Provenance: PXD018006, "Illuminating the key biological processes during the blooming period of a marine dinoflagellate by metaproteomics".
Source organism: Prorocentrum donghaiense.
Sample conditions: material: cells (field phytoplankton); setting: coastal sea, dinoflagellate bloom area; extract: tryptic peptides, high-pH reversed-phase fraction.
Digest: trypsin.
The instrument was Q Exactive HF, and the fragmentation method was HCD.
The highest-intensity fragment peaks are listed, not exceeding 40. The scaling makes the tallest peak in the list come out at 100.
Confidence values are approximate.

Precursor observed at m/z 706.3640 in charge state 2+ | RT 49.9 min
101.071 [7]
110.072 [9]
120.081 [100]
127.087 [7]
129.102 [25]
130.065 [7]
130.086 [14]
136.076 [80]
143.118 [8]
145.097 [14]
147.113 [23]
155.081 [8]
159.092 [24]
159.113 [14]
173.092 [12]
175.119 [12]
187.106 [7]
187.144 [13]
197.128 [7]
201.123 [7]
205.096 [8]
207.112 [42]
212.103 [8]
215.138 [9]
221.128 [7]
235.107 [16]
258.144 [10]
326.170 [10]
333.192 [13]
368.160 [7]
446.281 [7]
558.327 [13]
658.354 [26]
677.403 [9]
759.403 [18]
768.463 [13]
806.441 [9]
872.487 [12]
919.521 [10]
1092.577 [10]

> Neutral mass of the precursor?
Taking the proton mass 1.00728 off the m/z and then multiplying by 2 gives 1410.713 Da.

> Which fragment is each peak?
mz,ion
147.113,y1 +K
333.192,y2 +W
446.281,y3 +L
658.354,y5 +PD
759.403,y6 +T
872.487,y7 +L
1092.577,y9 +GY
173.092,b2 +AT
129.102,y1-H2O
130.086,y1-NH3
155.081,b2-H2O
145.097,a2
187.144,int LT-CO
197.128,int LT-H2O
205.096,int FG
215.138,int LT
326.170,int PDL
368.160,int FGY
120.081,Imm-F
136.076,Imm-Y
159.092,Imm-W

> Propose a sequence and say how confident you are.
ATFGYLTPDLWK
Est. probability: 0.99
Also possible: none close